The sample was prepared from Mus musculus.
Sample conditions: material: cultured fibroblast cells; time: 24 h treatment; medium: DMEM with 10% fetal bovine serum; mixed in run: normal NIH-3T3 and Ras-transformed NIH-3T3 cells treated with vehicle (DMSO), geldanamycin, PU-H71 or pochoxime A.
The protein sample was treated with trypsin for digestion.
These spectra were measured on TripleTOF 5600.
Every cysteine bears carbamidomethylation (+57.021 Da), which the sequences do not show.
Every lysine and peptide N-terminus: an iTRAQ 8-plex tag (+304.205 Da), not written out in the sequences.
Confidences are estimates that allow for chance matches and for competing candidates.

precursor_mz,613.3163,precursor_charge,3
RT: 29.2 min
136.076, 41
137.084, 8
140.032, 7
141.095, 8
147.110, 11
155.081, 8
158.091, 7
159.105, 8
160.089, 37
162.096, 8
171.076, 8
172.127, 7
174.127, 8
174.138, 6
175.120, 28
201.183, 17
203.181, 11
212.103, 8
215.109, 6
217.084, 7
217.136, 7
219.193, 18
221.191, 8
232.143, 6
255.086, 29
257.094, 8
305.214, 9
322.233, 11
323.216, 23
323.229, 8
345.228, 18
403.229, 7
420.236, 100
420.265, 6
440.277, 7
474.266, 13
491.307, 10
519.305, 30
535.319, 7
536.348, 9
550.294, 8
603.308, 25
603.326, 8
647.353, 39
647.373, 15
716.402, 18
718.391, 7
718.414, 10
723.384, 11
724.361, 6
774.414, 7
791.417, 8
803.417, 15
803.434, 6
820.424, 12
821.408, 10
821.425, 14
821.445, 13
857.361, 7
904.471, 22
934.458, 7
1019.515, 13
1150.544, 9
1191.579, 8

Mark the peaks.
  175.120 y1 +R
  232.143 y2 +G
  345.228 y3 +L
  474.266 y4 +E
  603.308 y5 +E
  716.402 y6 +I
  803.434 y7 +S
  904.471 y8 +T
  1019.515 y9 +D
  1191.579 y11 +AT
  420.236 b1 +D
  519.305 b2 +V
  647.373 b3 +Q
  718.414 b4 +A
  158.091 y1-NH3
  491.307 a2
  305.214 cleaved tag

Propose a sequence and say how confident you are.
1. DVQATDTSIEELGR: 99%

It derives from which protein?
Stomatin-like protein 2, mitochondrial (Stoml2, Q99JB2), residues 336 to 349.

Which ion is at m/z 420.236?
The annotation at m/z 420.236 is b1, which stands for the first residue (D), charge 1+.

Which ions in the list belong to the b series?
b1, b2, b3 and b4.